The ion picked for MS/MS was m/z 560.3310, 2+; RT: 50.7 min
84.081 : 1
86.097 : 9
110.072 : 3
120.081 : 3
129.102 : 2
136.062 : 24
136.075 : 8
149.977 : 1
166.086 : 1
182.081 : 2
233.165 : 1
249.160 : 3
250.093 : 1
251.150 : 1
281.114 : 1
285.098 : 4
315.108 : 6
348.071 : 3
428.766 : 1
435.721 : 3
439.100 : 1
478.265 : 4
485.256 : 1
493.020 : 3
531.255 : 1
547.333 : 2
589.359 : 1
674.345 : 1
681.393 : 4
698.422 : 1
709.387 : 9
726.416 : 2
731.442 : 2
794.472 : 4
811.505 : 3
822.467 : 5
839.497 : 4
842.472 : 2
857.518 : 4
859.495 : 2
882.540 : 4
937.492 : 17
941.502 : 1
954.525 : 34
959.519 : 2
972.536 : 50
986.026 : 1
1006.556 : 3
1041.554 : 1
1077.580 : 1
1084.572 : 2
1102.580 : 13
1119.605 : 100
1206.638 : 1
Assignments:
86.097: L/I immonium
1006.556: y8
120.081: F immonium
859.495: y7
842.472: y7-NH3
731.442: y6
84.081: K-NH3 immonium
233.165: a2
Ranked matches: {"IFQEKVRSI": "90%"}
Molecular formula: C51H86N14O14
Matched intensity: 6%
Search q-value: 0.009
Source protein: Lysosomal-trafficking regulator (LYST, Q99698)
Neutral mass: 1118.647 Da
Stretches of unproven order: E4-I9

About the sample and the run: In terms of species, the sample is from Homo sapiens. Sample conditions: extract: MHC class I immunoprecipitated peptides. The experiment did not involve protease digestion of the sample. Source instrument: orbitrap.